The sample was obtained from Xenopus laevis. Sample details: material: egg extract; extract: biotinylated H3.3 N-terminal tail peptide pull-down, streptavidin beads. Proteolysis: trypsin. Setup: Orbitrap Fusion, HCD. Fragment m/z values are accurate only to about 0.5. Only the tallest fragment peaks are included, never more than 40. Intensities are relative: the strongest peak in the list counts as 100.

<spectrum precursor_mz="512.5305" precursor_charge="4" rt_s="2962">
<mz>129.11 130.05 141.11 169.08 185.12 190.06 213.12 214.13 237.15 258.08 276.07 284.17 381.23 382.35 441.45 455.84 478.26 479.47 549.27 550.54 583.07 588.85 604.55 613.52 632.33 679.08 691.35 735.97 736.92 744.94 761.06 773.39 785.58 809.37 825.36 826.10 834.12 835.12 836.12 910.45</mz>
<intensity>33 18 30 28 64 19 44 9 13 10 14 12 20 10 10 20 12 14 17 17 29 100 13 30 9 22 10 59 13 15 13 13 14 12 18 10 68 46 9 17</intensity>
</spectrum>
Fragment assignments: {"y_2": 276.07, "y_6": 773.39, "y_7": 910.45, "y_7 2+": 455.84, "y_10 2+": 613.52, "y_11 2+": 679.08, "y_12 2+": 735.97, "y_13 2+": 785.58, "y_14 2+": 834.12, "y_15 3+": 588.85, "b_2": 213.12, "b_3": 284.17, "b_4": 381.23, "b_5": 478.26, "b_7": 691.35, "y_1-H2O": 129.11, "y_2-H2O": 258.08, "a_2": 185.12, "y_9 2+ or a_6": 549.27}
Best match: VLAPPVNMESVHLRVEEK
Chance of being right: 99%
Chemical formula: C90H151N25O27S | Monoisotopic mass: 2046.0932 Da | Precursor error: -0.1 ppm | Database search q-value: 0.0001 | Neutral mass: 2046.093 Da